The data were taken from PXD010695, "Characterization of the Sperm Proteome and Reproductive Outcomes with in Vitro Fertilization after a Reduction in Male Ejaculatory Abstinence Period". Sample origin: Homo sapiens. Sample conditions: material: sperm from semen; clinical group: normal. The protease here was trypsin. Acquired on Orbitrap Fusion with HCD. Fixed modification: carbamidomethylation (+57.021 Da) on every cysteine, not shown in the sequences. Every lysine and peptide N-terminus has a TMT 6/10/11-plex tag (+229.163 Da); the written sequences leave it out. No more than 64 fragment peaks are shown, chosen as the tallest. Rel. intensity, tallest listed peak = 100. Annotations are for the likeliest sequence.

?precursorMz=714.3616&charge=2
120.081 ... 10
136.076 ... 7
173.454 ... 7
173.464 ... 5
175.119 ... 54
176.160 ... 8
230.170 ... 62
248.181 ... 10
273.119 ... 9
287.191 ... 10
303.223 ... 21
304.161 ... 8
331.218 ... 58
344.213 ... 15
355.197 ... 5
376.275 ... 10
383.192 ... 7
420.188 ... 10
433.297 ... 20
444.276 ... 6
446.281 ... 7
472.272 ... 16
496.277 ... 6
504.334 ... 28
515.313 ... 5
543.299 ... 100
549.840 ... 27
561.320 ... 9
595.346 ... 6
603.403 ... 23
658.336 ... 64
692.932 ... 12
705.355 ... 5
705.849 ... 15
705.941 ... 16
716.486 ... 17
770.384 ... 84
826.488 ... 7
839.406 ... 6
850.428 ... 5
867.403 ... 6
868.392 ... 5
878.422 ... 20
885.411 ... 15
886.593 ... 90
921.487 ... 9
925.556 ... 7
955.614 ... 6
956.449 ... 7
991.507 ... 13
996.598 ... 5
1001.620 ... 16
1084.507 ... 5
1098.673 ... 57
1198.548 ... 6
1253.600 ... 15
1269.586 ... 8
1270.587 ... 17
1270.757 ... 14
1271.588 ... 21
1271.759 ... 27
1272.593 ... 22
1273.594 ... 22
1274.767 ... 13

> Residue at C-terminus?
Residue: arginine (R).

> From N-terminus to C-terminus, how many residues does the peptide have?
Length: 10 residues.

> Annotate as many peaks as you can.
175.119 y(1) | 770.384 y(6) | 885.411 y(7) | 956.449 y(8) | 1084.507 y(9) | 344.213 b(1) | 472.272 b(2) | 658.336 b(4) | 878.422 b(6) | 991.507 b(7) | 1253.600 b(9) | 273.119 y(2)-NH3 | 420.188 y(3)-NH3 | 867.403 y(7)-H2O | 868.392 y(7)-NH3 | 444.276 a(2) | 515.313 a(3) | 850.428 a(6) | 705.355 parent-H2O 2+ | 705.849 parent-NH3 2+ | 120.081 F immonium | 136.076 Y immonium | 230.170 tag ion

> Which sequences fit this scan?
NQADGYLFDR, probability 99%

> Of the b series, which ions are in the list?
b1, b2, b4, b6, b7 and b9.